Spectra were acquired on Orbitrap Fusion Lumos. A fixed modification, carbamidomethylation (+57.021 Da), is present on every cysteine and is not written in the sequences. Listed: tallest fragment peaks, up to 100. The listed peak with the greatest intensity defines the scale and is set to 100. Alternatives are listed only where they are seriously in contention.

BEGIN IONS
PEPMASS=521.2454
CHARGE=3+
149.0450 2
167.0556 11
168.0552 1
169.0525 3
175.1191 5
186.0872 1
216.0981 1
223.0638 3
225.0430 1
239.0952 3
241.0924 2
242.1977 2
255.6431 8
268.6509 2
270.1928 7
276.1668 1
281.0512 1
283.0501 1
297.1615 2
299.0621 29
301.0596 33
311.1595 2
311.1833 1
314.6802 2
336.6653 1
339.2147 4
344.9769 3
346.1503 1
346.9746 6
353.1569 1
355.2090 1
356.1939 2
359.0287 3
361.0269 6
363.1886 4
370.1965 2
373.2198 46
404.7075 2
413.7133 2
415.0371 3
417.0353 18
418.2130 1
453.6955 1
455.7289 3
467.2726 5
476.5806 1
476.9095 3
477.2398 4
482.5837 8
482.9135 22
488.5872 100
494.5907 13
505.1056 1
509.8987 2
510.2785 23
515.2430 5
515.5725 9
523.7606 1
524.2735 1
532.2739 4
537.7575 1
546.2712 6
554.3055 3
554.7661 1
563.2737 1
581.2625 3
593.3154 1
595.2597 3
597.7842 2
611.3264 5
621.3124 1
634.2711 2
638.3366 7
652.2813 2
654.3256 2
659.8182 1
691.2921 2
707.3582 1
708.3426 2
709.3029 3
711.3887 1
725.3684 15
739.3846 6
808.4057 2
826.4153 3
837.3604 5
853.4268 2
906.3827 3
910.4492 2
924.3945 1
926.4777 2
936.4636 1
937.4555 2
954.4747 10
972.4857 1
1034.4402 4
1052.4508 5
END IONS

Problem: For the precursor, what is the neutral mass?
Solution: 1560.714 Da = 3 × (m/z − 1.00728).

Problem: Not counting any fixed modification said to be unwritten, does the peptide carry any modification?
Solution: Yes. To be listed: phosphorylation on S3.

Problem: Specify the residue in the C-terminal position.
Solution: R, that is, arginine.

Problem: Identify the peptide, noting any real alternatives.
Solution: RIS(ph)QSGQSQHPTR
Est. probability: 98%
Other contenders: none found

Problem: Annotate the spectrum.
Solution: 175.1191 [y1]; 276.1668 [y2]; 373.2198 [y3]; 510.2785 [y4]; 255.6431 [y4 2+]; 638.3366 [y5]; 725.3684 [y6]; 363.1886 [y6 2+]; 853.4268 [y7]; 910.4492 [y8]; 455.7289 [y8 2+]; 563.2737 [y10 2+]; 270.1928 [b2]; 652.2813 [b5]; 709.3029 [b6]; 837.3604 [b7]; 924.3945 [b8]; 1052.4508 [b9]; 595.2597 [b10 2+]; 355.2090 [y3-H2O]; 356.1939 [y3-NH3]; 621.3124 [y5-NH3]; 311.1595 [y5-NH3 2+]; 707.3582 [y6-H2O]; 708.3426 [y6-NH3]; 418.2130 [y7-H2O 2+]; 554.7661 [y10-NH3 2+]; 597.7842 [y11-H3PO4 2+]; 654.3256 [y12-H3PO4 2+]; 339.2147 [b3-H3PO4]; 467.2726 [b4-H3PO4]; 554.3055 [b5-H3PO4]; 634.2711 [b5-H2O]; 611.3264 [b6-H3PO4]; 691.2921 [b6-H2O]; 346.1503 [b6-H2O 2+]; 739.3846 [b7-H3PO4]; 370.1965 [b7-H3PO4 2+]; 826.4153 [b8-H3PO4]; 906.3827 [b8-H2O]; 413.7133 [b8-H3PO4 2+]; 453.6955 [b8-H2O 2+]; 954.4747 [b9-H3PO4]; 1034.4402 [b9-H2O]; 546.2712 [b10-H3PO4 2+]; 242.1977 [a2]; 488.5872 [precursor-H3PO4 3+]; 515.2430 [precursor-H2O 3+]; 515.5725 [precursor-NH3 3+]; 186.0872 [int. GQ]; 216.0981 [int. QS]; 353.1569 [int. SQH]